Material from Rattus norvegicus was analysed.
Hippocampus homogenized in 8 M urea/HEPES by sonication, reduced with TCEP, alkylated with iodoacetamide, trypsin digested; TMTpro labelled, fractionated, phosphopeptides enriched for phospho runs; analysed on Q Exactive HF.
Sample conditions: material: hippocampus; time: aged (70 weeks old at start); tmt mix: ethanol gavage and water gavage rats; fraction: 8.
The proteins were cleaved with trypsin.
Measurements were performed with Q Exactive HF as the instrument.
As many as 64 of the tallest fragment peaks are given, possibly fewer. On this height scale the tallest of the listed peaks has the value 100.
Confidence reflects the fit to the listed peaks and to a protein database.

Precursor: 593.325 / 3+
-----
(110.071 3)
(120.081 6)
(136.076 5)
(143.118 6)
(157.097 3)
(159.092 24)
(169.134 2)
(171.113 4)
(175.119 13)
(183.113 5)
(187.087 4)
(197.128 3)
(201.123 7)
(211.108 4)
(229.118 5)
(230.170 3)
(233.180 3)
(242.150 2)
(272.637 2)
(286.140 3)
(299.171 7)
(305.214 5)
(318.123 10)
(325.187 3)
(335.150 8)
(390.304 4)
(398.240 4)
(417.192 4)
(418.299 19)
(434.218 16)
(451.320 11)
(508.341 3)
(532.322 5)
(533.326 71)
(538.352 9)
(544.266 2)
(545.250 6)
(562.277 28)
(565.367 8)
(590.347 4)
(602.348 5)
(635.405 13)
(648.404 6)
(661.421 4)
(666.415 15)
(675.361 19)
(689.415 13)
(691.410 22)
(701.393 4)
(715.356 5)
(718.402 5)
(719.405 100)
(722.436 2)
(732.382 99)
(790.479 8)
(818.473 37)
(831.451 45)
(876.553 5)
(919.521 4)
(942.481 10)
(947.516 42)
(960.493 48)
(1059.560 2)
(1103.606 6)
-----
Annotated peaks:
143.118 → int. GL-CO
157.097 → int. VG
159.092 → Imm-W
171.113 → int. GL
175.119 → y1
201.123 → int. VE-CO
211.108 → int. VE-H2O
229.118 → int. VE
242.150 → int. LQ
286.140 → int. EVG
299.171 → int. GLQ
305.214 → whole tag
318.123 → y2-NH3
335.150 → y2
390.304 → a1
398.240 → int. VGLQ
417.192 → y3-NH3
418.299 → b1
434.218 → y3
533.326 → b2
544.266 → y4-H2O
545.250 → y4-NH3
562.277 → y4
675.361 → y5
691.410 → a3
701.393 → b3-H2O
715.356 → y6-NH3
719.405 → b3
732.382 → y6
790.479 → a4
818.473 → b4
831.451 → y7
919.521 → a5
942.481 → y8-H2O
947.516 → b5
960.493 → y8
1059.560 → y9
1103.606 → b7
Sequences that fit: {"[+304.2071]-LDWVEVGLQVC[+57.0215]R": "99%"}
Molecular formula: C73[13C]7H129N19[15N]2O22S | Calculated mass: 1776.9517 Da | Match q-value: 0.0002 | Order not fixed by the main ion series: none